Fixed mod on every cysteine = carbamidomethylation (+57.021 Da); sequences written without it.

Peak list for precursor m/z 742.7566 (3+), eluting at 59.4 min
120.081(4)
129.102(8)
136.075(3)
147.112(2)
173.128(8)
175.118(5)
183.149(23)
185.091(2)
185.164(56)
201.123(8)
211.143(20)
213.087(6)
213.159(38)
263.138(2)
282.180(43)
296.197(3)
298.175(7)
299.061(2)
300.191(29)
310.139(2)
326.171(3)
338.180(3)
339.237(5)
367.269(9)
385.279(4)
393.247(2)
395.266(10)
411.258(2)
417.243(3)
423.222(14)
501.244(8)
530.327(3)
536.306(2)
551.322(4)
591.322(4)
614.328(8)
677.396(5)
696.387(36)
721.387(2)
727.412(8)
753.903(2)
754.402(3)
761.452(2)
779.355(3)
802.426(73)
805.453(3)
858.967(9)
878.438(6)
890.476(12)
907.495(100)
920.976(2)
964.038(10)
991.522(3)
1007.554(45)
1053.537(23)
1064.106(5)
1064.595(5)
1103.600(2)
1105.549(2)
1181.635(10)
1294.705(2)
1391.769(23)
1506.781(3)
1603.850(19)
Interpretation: VLSLPLPDPLKYYLLYYR
Posterior probability: 0.99
Competing matches: none in contention
Modifications: none
Formula: C111H168N22O26
Theoretical neutral mass: 2225.2500 Da
Mass error: -0.9 ppm
Explained intensity: 89%
Cleavages seen: 16 of 17
Protein: Protein-L-isoaspartate O-methyltransferase domain-containing protein 2 (PCMTD2, Q9NV79)
Position in protein: 342-359
Organism: Homo sapiens
Observed mass: 2225.248 Da
Annotation:
136.075  imm(Y)
173.128  internal LS-CO
175.118  y1+
183.149  internal LP-CO
185.091  internal PD-CO
185.164  a2+
201.123  internal LS
211.143  internal LP
213.087  internal PD
213.159  b2+
282.180  b3-H2O+
298.175  internal SLP
300.191  b3+
310.139  internal PDP
326.171  internal LPD
338.180  y2+
339.237  internal PLK
395.266  b4-H2O+
411.258  internal LSLP
423.222  internal PLPD
501.244  y3+
591.322  y8++
614.328  y4+
696.387  y10++
727.412  y5+
753.903  y11++
754.402  y11++ M+1
802.426  y12++
858.967  y13++
890.476  y6+
907.495  y14++
964.038  y15++
1007.554  y16++
1053.537  y7+
1181.635  y8+
1294.705  y9+
1391.769  y10+
1506.781  y11+
1603.850  y12+

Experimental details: In terms of species, the sample is from Homo sapiens. The sample was digested using trypsin. The fragments were produced by HCD.